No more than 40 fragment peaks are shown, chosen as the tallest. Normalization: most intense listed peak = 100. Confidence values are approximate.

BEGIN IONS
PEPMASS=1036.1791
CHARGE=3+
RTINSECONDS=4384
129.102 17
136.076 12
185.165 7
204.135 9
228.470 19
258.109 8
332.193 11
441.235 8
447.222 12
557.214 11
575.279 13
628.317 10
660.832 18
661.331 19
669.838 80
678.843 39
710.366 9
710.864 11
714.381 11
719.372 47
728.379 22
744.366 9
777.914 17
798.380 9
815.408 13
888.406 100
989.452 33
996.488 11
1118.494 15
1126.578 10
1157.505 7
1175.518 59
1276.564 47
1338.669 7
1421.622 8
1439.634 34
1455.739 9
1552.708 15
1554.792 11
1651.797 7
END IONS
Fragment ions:
* 204.135 = y2 +GK
* 332.193 = y3 +Q
* 447.222 = y4 +D
* 575.279 = y5 +Q
* 888.406 = y8 +PSE
* 989.452 = y9 +T
* 1118.494 = y10 +E
* 1175.518 = y11 +G
* 1276.564 = y12 +T
* 1439.634 = y13 +Y
* 1552.708 = y14 +L
* 1651.797 = y15 +V
* 258.109 = b2 +QE
* 744.366 = b7
* 815.408 = b8 +A
* 1126.578 = b11 +PTI
* 628.317 = b12(2+) +E
* 678.843 = b13(2+) +T
* 1455.739 = b14 +V
* 728.379 = b14(2+)
* 1554.792 = b15 +V
* 777.914 = b15(2+)
* 129.102 = y1-18
* 1157.505 = y11-18
* 1421.622 = y13-18
* 798.380 = b8-17
* 996.488 = b10-17
* 1338.669 = b13-18
* 669.838 = b13-18(2+)
* 719.372 = b14-18(2+)
* 441.235 = int PTIE
* 136.076 = Y immonium
Call: QEGGPFKAPTIETVVLYTGETPSEQDQGK
How sure: 0.99
Competing matches: nothing close
Molecular formula: C136H212N34O49
Calculated monoisotopic mass: 3105.5142 Da
Source protein: Large ribosomal subunit protein bL32m (MRPL32, Q9BYC8)
Residues: 144-172
Protein's organism: Homo sapiens
Observed mass: 3105.515 Da
Residues the ladder does not order: Q1-E2, G3-K7, P9-I11, P22-E24, G28-K29

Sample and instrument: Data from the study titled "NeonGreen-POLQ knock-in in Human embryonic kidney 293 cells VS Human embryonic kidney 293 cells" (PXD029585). The sample is from Homo sapiens. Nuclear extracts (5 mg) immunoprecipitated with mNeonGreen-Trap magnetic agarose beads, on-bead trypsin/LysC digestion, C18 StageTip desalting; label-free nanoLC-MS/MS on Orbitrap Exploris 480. Sample details: strain: HEK-293T; material: nuclear extract; extract: mNeonGreen-Trap immunoprecipitation. The sample was digested using trypsin. The mass spectrometer used was Orbitrap Exploris 480, with HCD as the fragmentation method.